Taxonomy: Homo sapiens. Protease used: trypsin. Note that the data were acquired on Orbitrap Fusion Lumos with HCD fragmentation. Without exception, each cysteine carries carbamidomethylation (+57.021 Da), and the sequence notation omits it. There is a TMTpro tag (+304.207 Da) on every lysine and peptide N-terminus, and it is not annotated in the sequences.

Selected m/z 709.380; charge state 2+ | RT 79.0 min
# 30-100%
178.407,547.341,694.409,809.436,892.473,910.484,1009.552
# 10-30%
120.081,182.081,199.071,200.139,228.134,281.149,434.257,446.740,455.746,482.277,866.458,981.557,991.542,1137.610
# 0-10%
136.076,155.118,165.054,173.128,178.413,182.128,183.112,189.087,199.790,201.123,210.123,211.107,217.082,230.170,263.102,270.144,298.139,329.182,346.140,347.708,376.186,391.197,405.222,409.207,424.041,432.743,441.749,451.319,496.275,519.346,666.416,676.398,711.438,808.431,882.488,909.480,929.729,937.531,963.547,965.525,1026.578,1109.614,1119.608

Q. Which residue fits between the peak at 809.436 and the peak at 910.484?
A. They sit 101.048 apart, and that matches threonine (T) (residue mass 101.048).

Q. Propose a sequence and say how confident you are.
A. ELFDTVQVY, 0.99

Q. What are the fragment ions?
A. 120.081 (imm(F)) | 136.076 (imm(Y)) | 173.128 (int(TV-CO)) | 182.081 (y1) | 183.112 (int(TV-H2O)) | 189.087 (int(DT-CO)) | 199.071 (int(DT-H2O)) | 200.139 (int(VQ-CO)) | 201.123 (int(TV)) | 217.082 (int(DT)) | 228.134 (int(VQ)) | 263.102 (int(FD)) | 281.149 (y2) | 329.182 (int(TVQ)) | 376.186 (int(LFD)) | 391.197 (y3-H2O) | 409.207 (y3) | 434.257 (b1) | 519.346 (a2) | 547.341 (b2) | 666.416 (a3) | 676.398 (b3-H2O) | 694.409 (b3) | 809.436 (b4) | 882.488 (a5) | 892.473 (b5-H2O) | 910.484 (b5) | 981.557 (a6) | 991.542 (b6-H2O) | 1009.552 (b6) | 1109.614 (a7) | 1119.608 (b7-H2O) | 1137.610 (b7)

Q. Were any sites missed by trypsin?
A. No.

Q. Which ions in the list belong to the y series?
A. y1, y2 and y3.

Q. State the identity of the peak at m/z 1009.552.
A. The annotation at m/z 1009.552 is b6, which stands for the first 6 residues (ELFDTV), charge 1+.

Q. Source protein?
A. GATOR1 complex protein NPRL2 (NPRL2, Q8WTW4), residues 35 to 43.